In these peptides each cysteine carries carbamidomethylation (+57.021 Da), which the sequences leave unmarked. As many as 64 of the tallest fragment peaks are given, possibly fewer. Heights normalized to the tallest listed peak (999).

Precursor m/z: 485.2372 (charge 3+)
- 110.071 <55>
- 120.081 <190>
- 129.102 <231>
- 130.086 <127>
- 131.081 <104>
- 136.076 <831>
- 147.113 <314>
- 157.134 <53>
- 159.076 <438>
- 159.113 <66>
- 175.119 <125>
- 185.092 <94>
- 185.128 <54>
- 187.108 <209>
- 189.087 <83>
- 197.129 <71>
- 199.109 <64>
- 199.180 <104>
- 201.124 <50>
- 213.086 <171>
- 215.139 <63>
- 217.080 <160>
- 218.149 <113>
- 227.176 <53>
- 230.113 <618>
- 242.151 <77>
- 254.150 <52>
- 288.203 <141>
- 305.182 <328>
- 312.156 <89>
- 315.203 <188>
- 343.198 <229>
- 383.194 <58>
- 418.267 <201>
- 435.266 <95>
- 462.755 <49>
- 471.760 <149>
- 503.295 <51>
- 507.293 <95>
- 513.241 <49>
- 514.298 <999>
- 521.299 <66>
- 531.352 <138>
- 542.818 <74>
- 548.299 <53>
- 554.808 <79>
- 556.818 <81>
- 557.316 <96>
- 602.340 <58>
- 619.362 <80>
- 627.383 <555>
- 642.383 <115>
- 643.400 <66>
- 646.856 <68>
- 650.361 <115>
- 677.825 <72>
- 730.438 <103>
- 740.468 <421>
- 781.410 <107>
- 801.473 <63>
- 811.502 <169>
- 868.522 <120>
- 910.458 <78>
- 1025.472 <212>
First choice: VSEIDEMFEARK, probability 0.99
Modified residues: none; Monoisotopic mass: 1452.6919 Da; Precursor mass error: -1.4 ppm; Cleavages seen: 8 of 11; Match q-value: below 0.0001; Precursor neutral mass: 1452.690 Da; Order not shown by the fragments: E3-I4, E9-R11
Marked peaks:
120.081	imm(F)
129.102	y(1)-H2O
130.086	y(1)-NH3
147.113	y(1)
159.113	a(2)
187.108	b(2)
503.295	y(4)
513.241	y(8)^2
650.361	y(5)
677.825	y(11)^2
781.410	y(6)
910.458	y(7)
1025.472	y(8)
Likely also present: TGAIIPELR, 2+, precursor 485.29. Ions: b(2) 159.076, y(1) 175.119, b(3) 230.113, y(2) 288.203, b(4) 343.198, y(4) 514.298, y(5) 627.383, y(6) 740.468, y(7) 811.502

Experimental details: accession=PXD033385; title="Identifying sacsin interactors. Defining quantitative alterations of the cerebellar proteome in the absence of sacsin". Species listed for the study: Homo sapiens and Mus musculus. Sample details: strain: C57BL/6; material: cerebellum; genotype: wild type; extract: whole tissue lysate (8 M urea); method: Orbitrap Exploris 480. Digestion enzyme: trypsin. Fragmentation: HCD.